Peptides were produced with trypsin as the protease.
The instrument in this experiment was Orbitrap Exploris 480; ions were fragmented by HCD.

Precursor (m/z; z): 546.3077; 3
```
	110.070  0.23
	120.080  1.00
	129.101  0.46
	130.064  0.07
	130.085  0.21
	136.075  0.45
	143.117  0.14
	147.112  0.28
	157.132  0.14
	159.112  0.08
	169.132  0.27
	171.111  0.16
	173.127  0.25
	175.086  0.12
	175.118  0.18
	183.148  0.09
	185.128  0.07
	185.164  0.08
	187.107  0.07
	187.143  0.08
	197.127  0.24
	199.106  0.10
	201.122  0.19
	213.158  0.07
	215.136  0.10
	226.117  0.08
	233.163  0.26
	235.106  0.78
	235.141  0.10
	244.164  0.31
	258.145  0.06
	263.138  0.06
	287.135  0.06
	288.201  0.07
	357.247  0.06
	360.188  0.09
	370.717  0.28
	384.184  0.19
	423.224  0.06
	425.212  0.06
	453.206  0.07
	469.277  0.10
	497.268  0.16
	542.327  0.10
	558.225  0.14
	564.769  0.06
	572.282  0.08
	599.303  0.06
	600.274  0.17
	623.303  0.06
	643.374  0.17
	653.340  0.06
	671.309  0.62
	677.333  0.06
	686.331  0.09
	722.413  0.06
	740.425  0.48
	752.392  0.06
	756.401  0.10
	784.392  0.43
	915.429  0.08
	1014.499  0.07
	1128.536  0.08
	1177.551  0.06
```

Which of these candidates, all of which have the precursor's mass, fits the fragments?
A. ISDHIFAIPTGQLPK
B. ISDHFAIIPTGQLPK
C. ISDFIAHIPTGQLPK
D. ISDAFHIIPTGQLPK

Candidate B. The matched b and y ions number 10 for A, 12 for B, 9 for C and 10 for D.

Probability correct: 99%
Ion assignments: imm H 110.070; imm F 120.080; y(1)-H2O 129.101; y(1)-NH3 130.085; y(1) 147.112; internal AI-CO 157.132; internal PT-CO 171.111; a(2) 173.127; internal AI 185.128; internal PT 199.106; b(2) 201.122; y(2) 244.164; y(3) 357.247; y(7)^2 370.717; internal PTGQ 384.184; a(4) 425.212; b(4) 453.206; internal PTGQL 497.268; y(5) 542.327; a(5) 572.282; b(5) 600.274; y(6) 643.374; b(6) 671.309; y(7)-H2O 722.413; y(7) 740.425; a(7) 756.401; b(7) 784.392